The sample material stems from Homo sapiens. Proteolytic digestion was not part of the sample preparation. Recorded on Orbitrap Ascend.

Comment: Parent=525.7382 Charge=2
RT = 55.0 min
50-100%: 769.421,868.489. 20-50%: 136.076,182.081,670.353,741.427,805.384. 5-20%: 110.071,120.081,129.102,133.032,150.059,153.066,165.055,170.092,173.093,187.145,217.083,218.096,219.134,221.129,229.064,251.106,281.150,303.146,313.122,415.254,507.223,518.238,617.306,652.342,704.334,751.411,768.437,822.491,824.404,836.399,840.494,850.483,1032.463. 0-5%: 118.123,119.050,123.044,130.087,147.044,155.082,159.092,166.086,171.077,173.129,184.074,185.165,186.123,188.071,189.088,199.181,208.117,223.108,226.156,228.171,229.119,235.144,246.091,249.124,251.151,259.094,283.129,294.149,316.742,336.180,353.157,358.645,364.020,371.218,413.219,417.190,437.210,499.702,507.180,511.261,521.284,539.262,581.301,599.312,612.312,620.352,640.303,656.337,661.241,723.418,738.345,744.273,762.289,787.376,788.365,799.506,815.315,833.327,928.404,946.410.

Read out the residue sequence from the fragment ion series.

In neutral form, the 2+ precursor at m/z 525.7382 has a mass of 1049.462 Da.

Starting from water plus a proton (19.018), the y series reads from the C-terminus:
y1 166.086: +147.068 = F
y2 303.146: +137.060 = H
y3 417.190: +114.044 = N
y4 518.238: +101.048 = T
y5 617.306: +99.068 = V
y6 704.334: +87.028 = S
y7 805.384: +101.050 = T
Taking the last y ion from MH+ leaves 245.09 = maybe M + N; order not shown

These steps get as far as <gap 245.09>TSVTNHF, leaving the gaps open.

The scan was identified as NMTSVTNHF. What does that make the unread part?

245.09: NM, 245.083 by calculation
Peptide mass: 1049.460 Da (calculated).

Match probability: 0.99
What each peak is: {"y(7)": 805.38, "y(6)": 704.33, "a(2)": 218.10, "imm H": 110.07, "imm F": 120.08, "y(2)": 303.15, "y(4)": 518.24, "y(5)": 617.31, "b(2)-NH3": 229.06, "y(4)-NH3^2": 251.11, "b(2)": 246.09, "y(3)": 417.19, "y(7)-NH3": 788.37, "y(7)-H2O": 787.38, "y(1)": 166.09}
Likely also present: EAIREAVVY, 2+, precursor 525.29. Ions: y(1) 182.08, y(2) 281.15, b(5) 599.31, b(6) 670.35, b(7) 769.42, b(8) 868.49